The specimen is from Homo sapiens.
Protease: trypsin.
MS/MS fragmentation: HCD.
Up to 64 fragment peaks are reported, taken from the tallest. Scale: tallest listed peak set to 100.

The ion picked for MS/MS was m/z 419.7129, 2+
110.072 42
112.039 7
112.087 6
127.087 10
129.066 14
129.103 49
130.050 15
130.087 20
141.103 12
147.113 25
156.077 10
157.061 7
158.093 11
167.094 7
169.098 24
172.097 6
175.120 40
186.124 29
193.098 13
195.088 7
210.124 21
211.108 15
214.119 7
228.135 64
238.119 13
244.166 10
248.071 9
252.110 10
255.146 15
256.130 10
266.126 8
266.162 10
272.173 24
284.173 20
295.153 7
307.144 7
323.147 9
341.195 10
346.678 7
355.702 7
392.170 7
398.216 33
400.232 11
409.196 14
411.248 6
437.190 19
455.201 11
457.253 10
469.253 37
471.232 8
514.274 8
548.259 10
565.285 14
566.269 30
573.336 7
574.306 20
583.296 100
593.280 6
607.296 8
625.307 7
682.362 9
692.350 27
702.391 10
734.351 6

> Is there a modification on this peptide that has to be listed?
Yes. Modification(s): acetylation on the N-terminus.

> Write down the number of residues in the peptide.
Length: 8 residues.

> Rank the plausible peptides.
* [Acetyl]-NVNAGGHK - near certain, 99%

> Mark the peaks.
mz,ion
110.07,Imm-H
129.07,a1
129.10,y1-18
130.09,y1-17
147.11,y1
157.06,b1
167.09,GH-28 internal
186.12,VN-28 internal
195.09,GH internal
214.12,VN internal
228.14,a2
238.12,b2-18
252.11,GGH internal
256.13,b2
266.16,y2-18
284.17,y2
323.15,AGGH internal
341.20,y3
398.22,y4
469.25,y5
566.27,y6-17
583.30,y6
682.36,y7

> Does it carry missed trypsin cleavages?
Missed sites: 0.